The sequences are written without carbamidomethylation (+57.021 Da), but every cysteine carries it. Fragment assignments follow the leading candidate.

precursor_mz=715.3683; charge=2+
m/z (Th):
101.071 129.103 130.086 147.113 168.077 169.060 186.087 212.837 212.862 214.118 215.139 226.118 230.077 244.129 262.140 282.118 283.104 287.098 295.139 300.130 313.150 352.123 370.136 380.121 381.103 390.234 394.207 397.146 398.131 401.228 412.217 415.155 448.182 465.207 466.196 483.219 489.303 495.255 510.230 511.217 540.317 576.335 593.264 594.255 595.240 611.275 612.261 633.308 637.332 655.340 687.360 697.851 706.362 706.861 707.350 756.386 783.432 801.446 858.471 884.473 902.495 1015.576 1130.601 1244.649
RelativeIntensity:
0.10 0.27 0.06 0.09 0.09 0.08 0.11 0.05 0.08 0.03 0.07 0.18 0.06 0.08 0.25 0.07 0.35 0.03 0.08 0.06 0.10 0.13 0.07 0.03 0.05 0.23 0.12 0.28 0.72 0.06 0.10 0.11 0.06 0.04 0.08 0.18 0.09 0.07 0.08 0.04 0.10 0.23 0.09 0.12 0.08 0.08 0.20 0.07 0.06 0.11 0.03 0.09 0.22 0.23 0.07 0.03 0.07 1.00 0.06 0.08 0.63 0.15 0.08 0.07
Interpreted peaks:
- a1, 101.071
- y1-18, 129.103
- y1-17, 130.086
- y1, 147.113
- b2-18, 168.077
- b2-17, 169.060
- b2, 186.087
- internal IT, 215.139
- internal PQ, 226.118
- internal ND, 230.077
- y2-18, 244.129
- y2, 262.140
- b3-18, 282.118
- b3-17, 283.104
- internal GND, 287.098
- internal PQS-18, 295.139
- b3, 300.130
- internal PQS, 313.150
- y3, 390.234
- b4-18, 397.146
- b4-17, 398.131
- y7(2+), 401.228
- internal PQSV, 412.217
- b4, 415.155
- y4, 489.303
- b5-18, 510.230
- b5-17, 511.217
- internal PQSVK, 540.317
- y5, 576.335
- b6-18, 611.275
- b6-17, 612.261
- b12-18(2+), 633.308
- internal PQSVKD, 655.340
- y6-17, 687.360
- prec-18(2+), 706.362
- prec-17(2+), 706.861
- y7-18, 783.432
- y7, 801.446
- y8, 902.495
- y9, 1015.576
- y10, 1130.601
- y11, 1244.649
Likeliest peptide: QGNDITPQSVKDK (very high, 99%)
Modified residues: none | Elemental formula: C59H100N18O23 | Calculated mass: 1428.7209 Da | Precursor error: +0.8 ppm | Share of listed intensity explained: 81% | Bond coverage: 10 of 12 | Protein: Uncharacterized protein (DPMN_108715, A0A9D4K9F4) | Taxon: Dreissena polymorpha | Neutral mass: 1428.722 Da

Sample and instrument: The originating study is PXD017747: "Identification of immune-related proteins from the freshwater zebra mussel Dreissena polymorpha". In terms of species, the sample is from Dreissena polymorpha. Protease for the digest: trypsin. Instrument | Q Exactive HF.